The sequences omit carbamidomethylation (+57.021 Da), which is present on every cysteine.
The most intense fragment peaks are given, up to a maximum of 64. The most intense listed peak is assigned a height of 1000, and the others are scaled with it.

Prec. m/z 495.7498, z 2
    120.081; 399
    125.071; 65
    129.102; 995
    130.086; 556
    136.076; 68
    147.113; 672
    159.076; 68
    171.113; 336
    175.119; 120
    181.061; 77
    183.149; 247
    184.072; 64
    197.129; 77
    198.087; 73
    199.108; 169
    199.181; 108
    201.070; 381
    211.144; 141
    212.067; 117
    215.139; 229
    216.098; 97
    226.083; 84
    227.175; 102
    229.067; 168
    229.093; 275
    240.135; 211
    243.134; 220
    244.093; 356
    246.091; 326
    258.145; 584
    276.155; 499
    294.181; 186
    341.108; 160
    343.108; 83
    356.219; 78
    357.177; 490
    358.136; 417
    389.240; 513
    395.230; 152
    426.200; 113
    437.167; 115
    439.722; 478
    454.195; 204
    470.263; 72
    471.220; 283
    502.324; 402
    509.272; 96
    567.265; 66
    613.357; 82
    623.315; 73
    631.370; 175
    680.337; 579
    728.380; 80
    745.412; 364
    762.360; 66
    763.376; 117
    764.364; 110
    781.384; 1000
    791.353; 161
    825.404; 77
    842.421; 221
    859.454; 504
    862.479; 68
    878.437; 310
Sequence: MNNELIEK
Match confidence: 0.99
Lower-ranked matches: none in contention
Elemental formula: C41H71N11O15S; Calculated mass: 989.4852 Da; Mass error: -0.1 ppm; Backbone bonds with an ion: 7 of 7
Matched peaks: {"129.102": "y(1)-H2O", "130.086": "y(1)-NH3", "147.113": "y(1)", "229.067": "b(2)-NH3", "246.091": "b(2)", "258.145": "y(2)-H2O", "276.155": "y(2)", "343.108": "b(3)-NH3", "356.219": "internal-ELI", "357.177": "internal-NEL", "358.136": "internal-NNE", "389.240": "y(3)", "470.263": "internal-NELI", "471.220": "internal-NNEL", "502.324": "y(4)", "613.357": "y(5)-H2O", "631.370": "y(5)", "728.380": "y(6)-NH3", "745.412": "y(6)", "842.421": "y(7)-NH3", "859.454": "y(7)"}

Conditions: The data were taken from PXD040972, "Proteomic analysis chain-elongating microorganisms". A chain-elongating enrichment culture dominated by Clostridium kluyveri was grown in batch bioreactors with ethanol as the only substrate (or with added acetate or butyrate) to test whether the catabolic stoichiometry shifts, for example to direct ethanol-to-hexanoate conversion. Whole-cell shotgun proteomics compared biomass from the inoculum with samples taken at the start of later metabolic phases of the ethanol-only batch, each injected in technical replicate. The peptides result from digestion with trypsin. Mass spectrometer: Q Exactive. Fragmentation method: HCD.